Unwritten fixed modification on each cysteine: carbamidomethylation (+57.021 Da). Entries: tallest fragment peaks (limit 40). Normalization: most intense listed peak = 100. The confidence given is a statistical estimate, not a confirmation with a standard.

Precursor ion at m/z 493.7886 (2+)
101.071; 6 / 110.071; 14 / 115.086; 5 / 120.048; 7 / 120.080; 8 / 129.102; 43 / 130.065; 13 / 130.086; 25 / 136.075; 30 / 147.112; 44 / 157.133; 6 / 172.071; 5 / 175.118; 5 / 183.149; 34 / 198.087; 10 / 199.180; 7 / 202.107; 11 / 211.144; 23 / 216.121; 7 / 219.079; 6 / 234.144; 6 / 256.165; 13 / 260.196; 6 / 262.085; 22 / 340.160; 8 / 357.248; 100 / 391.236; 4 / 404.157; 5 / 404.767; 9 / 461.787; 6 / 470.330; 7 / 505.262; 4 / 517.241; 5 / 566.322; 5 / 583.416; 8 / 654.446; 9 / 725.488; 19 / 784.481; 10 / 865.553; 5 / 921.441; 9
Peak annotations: y3+ 357.248 | y1+ 147.112 | y1-H2O+ 129.102 | internal IP-CO 183.149 | y1-NH3+ 130.086 | internal IP 211.144 | b3+ 262.085 | y7+ 725.488 | internal AAL 256.165 | b3-CH4SO+ 198.087 | y6+ 654.446 | b5-CH4SO+ 340.160 | y5+ 583.416 | y4+ 470.330 | y2+ 260.196 | precursor-CH4SO++ 461.787 | internal M[Oxidation]A 219.079 | b5+ 404.157 | b6+ 517.241 | y9-CH4SO+ 865.553
Peptide call: GGM[Oxidation]AALIPIK [secure, 99%]
Modifications: oxidation on M3
Error: -0.4 ppm
Explained intensity: 70%
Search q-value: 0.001
Observed mass: 985.563 Da

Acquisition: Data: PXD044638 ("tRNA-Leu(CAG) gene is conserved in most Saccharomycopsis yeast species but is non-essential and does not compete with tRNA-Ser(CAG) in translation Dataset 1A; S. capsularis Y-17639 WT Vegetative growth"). The specimen is from Saccharomycopsis capsularis. The sample: strain: NRRL Y-17639; genotype: wild type; material: cells; medium: YPD agar; time: vegetative growth, 3 days. Digestion protease: trypsin. For these measurements the instrument was Q Exactive. Where isotope peaks gave a fragment's charge, it was converted to its singly charged m/z.